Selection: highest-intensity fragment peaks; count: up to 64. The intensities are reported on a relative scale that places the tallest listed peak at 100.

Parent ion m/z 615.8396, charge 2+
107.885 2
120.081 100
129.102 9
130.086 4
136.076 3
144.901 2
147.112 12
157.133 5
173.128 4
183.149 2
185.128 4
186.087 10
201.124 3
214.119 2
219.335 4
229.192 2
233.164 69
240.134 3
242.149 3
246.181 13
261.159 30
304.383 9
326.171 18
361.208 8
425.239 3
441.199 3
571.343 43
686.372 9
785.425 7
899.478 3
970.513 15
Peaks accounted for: {"y1+": 147.112, "y2+": 246.181, "y3+": 361.208, "y5+": 571.343, "y6+": 686.372, "y8+": 899.478, "y9+": 970.513, "b2+": 261.159, "y1-H2O+": 129.102, "y1-NH3+": 130.086, "a2+": 233.164, "internal LA-CO": 157.133, "internal LA": 185.128, "internal AN": 186.087, "internal NV": 214.119, "internal DPI": 326.171, "internal VDPI": 425.239, "internal DPID": 441.199, "Imm-F": 120.081}
First choice: FLANVDPIDVK
Match confidence: 99%
Chemical formula: C57H91N13O17
Calculated mass: 1229.6656 Da
Intensity explained: 89%
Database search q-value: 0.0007
Precursor neutral mass: 1229.665 Da
Order taken from the database: F1-L2, N4-V5, P7-I8

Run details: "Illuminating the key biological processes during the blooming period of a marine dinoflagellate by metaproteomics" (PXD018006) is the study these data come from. Species sampled: Prorocentrum donghaiense. Sample details: material: cells (field phytoplankton); setting: coastal sea, dinoflagellate bloom area; extract: tryptic peptides, high-pH reversed-phase fraction. Proteins were proteolysed with trypsin. Acquisition: HCD on Q Exactive HF.